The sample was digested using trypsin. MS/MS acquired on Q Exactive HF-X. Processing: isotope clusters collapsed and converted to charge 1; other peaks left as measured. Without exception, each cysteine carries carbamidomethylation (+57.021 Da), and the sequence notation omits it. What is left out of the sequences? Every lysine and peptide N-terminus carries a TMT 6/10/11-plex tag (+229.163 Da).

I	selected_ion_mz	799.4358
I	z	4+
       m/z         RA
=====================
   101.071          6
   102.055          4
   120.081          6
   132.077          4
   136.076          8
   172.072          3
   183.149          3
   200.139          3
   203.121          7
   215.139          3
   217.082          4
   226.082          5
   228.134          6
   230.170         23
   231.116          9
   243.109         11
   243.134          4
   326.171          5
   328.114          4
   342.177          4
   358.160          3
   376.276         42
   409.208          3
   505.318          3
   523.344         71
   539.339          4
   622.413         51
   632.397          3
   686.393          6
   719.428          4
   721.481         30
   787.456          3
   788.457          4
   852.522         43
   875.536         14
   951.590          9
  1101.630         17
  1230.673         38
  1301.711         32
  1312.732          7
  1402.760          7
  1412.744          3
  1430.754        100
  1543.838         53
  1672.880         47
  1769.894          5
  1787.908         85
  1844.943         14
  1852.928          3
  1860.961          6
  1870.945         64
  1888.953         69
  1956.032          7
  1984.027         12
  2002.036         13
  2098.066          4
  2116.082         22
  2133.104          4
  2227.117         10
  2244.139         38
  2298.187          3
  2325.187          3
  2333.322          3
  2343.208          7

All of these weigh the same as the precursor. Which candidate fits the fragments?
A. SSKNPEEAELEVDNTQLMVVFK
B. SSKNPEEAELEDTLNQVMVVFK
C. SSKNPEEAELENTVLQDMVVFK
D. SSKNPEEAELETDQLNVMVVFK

SSKNPEEAELEDTLNQVMVVFK, option B. b and y ions matched in the spectrum: 13 for A, 19 for B, 13 for C and 16 for D.

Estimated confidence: 0.99
Identified fragments: 1430.754 (b9); 1787.908 (b12); 523.344 (y2); 1888.953 (b13); 1870.945 (b13-H2O); 1543.838 (b10); 622.413 (y3); 1672.880 (b11); 852.522 (y5); 376.276 (y1); 2244.139 (b16); 1230.673 (b7); 1301.711 (b8); 721.481 (y4); 230.170 (tag ion); 2116.082 (b15); 1101.630 (b6); 875.536 (b4); 2002.036 (b14); 1984.027 (b14-H2O); 243.109 (internal NQ); 2227.117 (b16-NH3); 951.590 (y6); 231.116 (internal VM); 2343.208 (b17); 203.121 (internal VM-CO); 1402.760 (a9); 228.134 (internal LN); 101.071 (imm(Q)); 120.081 (imm(F)); 1860.961 (a13); 1769.894 (b12-H2O); 2098.066 (b15-H2O); 243.134 (internal EL); 217.082 (internal DT); 342.177 (internal NQV); 102.055 (imm(E)); 2325.187 (b17-H2O); 358.160 (internal LED); 1412.744 (b9-H2O); 215.139 (internal TL); 200.139 (internal LN-CO)